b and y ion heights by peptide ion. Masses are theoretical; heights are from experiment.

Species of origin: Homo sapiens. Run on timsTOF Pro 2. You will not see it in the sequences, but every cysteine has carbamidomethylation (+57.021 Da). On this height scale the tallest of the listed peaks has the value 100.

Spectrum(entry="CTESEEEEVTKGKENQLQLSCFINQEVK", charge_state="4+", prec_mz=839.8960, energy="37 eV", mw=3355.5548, mz=[1427.647, 1365.683, 1311.166, 1237.625, 1132.589, 1124.541, 1117.018, 1093.399, 1082.065, 1060.476, 1037.508, 994.331, 989.507, 939.905, 877.478, 865.288, 739.887, 736.245, 730.409, 619.316, 617.325, 607.203, 562.774, 519.258, 503.282, 478.160, 439.243, 391.128, 375.224, 262.086], intensity=[37, 53, 51, 73, 49, 54, 44, 22, 37, 54, 38, 12, 73, 69, 76, 49, 37, 27, 48, 44, 55, 64, 65, 59, 42, 74, 54, 47, 29, 100], annotation=["b24++", "y11", "y22++", "y10", "y19++", "y9", "b19++", "b9", "y18++", "b18++", "y8", "b8", "y16++", "b16++", "y7", "b7", "y12++", "b6", "y6", "y10++", "y5", "b5", "y9++", "y8++", "y4", "b4", "y7++", "b3", "y3", "b2"])

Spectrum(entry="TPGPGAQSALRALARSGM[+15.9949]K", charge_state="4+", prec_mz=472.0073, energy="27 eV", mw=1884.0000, mz=[1036.553, 892.483, 843.957, 796.437, 778.424, 767.926, 766.920, 738.409, 702.891, 638.861, 595.345, 503.285, 256.129], intensity=[28, 11, 47, 5, 34, 86, 100, 60, 59, 78, 54, 66, 64], annotation=["b11", "y18++", "y17++", "b17++", "y7", "b16++", "y15++", "y14++", "y13++", "y12++", "y11++", "y9++", "b3"])

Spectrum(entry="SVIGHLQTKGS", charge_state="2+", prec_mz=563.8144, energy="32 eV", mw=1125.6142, mz=[1039.589, 964.557, 940.521, 836.462, 827.437, 770.416, 735.415, 633.357, 607.356, 520.273, 494.272, 392.214, 291.166], intensity=[22, 5, 28, 40, 79, 100, 53, 58, 40, 51, 39, 79, 21], annotation=["y10", "b9", "y9", "b8", "y8", "y7", "b7", "y6", "b6", "y5", "b5", "y4", "y3"])

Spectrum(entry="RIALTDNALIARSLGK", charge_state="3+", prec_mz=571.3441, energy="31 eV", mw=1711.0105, mz=[1508.891, 1308.775, 1258.711, 1157.664, 1152.674, 1081.636, 1042.637, 968.552, 928.594, 857.557, 855.468, 784.431, 783.460, 778.462, 754.949, 744.473, 721.920, 698.407, 686.401, 670.388, 654.891, 631.389, 629.859, 579.336, 560.352, 555.361, 541.322, 521.822, 484.780, 464.801, 454.314, 429.282, 428.238, 404.250, 392.719, 372.740, 341.230, 335.698, 317.218, 316.198, 278.184, 270.192, 204.134], intensity=[2, 1, 1, 2, 1, 2, 3, 21, 10, 38, 63, 46, 23, 1, 16, 100, 3, 11, 2, 48, 6, 55, 2, 3, 7, 15, 2, 9, 1, 7, 30, 20, 27, 6, 12, 23, 6, 2, 4, 2, 2, 3, 2], annotation=["b14", "b12", "y12", "y11", "b11", "b10", "y10", "b9", "y9", "y8", "b8", "b7", "b15++", "y15++", "b14++", "y7", "y14++", "b13++", "y13++", "b6", "b12++", "y6", "y12++", "y11++", "y5", "b5", "b10++", "y10++", "b9++", "y9++", "b4", "y8++", "b8++", "y4", "b7++", "y7++", "b3", "b6++", "y3", "y6++", "b5++", "b2", "y2"])

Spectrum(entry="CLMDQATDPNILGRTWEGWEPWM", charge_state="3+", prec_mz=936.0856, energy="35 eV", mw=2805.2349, mz=[1547.710, 1329.099, 1236.060, 1187.533, 1146.455, 1144.034, 1123.012, 1120.456, 1029.972, 1001.461, 993.962, 936.940, 936.448, 935.360, 934.376, 820.333, 805.334, 774.359, 719.285, 648.248, 562.233, 433.190, 336.138], intensity=[12, 4, 21, 62, 11, 38, 44, 14, 47, 53, 18, 14, 24, 33, 39, 7, 35, 45, 38, 20, 41, 100, 48], annotation=["y12", "b22++", "b21++", "b20++", "b10", "y19++", "b19++", "y8", "b18++", "b17++", "y16++", "b16++", "y15++", "b8", "y7", "b7", "y6", "y12++", "b6", "b5", "y4", "y3", "y2"])

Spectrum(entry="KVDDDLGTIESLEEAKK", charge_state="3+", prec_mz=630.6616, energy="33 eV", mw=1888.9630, mz=[1204.642, 1147.620, 1086.531, 957.489, 933.489, 844.405, 808.388, 804.446, 743.357, 717.414, 716.880, 708.349, 604.330, 573.251, 523.790, 475.287, 458.225], intensity=[15, 34, 13, 19, 30, 47, 31, 49, 70, 21, 63, 85, 49, 37, 100, 76, 38], annotation=["y11", "y10", "b10", "b9", "y8", "b8", "b15++", "y7", "b7", "y6", "y13++", "b13++", "y5", "b5", "y9++", "y4", "b4"])

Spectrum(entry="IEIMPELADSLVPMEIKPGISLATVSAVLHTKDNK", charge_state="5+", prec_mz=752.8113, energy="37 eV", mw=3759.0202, mz=[1312.722, 1225.178, 1212.618, 1211.674, 1112.606, 1111.131, 1099.534, 1025.574, 990.068, 955.504, 926.020, 897.475, 855.468, 826.438, 792.441, 742.384, 713.354, 656.865, 605.325, 584.311, 556.807, 504.278, 487.258, 356.218, 243.134], intensity=[38, 8, 45, 27, 42, 57, 28, 32, 77, 100, 68, 32, 69, 55, 44, 16, 32, 87, 88, 52, 64, 64, 95, 61, 77], annotation=["y12", "y23++", "b11", "y11", "y10", "y21++", "b10", "y9", "y19++", "b17++", "y18++", "b8", "y7", "b7", "y15++", "y6", "b6", "y12++", "y5", "b5", "y10++", "y4", "b4", "b3", "b2"])